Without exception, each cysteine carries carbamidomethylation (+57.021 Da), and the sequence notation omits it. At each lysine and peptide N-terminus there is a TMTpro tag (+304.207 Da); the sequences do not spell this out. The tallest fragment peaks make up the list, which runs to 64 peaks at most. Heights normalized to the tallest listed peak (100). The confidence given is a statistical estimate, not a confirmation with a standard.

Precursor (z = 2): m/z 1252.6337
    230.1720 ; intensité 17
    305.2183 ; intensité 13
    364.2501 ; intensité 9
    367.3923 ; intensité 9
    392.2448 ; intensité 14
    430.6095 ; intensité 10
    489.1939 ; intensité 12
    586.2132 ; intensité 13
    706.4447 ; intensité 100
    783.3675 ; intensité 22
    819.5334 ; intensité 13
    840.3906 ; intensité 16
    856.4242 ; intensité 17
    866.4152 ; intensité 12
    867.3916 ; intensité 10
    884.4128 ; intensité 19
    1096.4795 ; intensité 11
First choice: SCGSSTPDEFPTDIPGTK 90%
Modified residues: only the fixed ones
Molecular formula: C95[13C]14H172N22[15N]4O38S
Error: +5.2 ppm
Backbone bonds with an ion: 6 of 17
Taxon: Mus musculus
Assignments:
ion	m/z
y4	706.4447
b5	783.3675
b6	884.4128
a6	856.4242
b1	392.2448
tag ion	305.2183
y5	819.5334
b6-H2O	866.4152
b8	1096.4795
a1	364.2501

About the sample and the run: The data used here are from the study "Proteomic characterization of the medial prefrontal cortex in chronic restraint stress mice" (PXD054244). The sample analysed here came from Mus musculus. Chronic restraint stress was used to model depression in mice, and proteins of the medial prefrontal cortex were compared between stressed and control mice by TMT-labelled quantitative proteomics. Differential proteins were analysed for functional enrichment, pointing to synaptic function, autophagy and Wnt2b/beta-catenin signalling. Sample details: material: medial prefrontal cortex. Protein digestion was performed with trypsin. Mass spectrometer used: Orbitrap Fusion Lumos.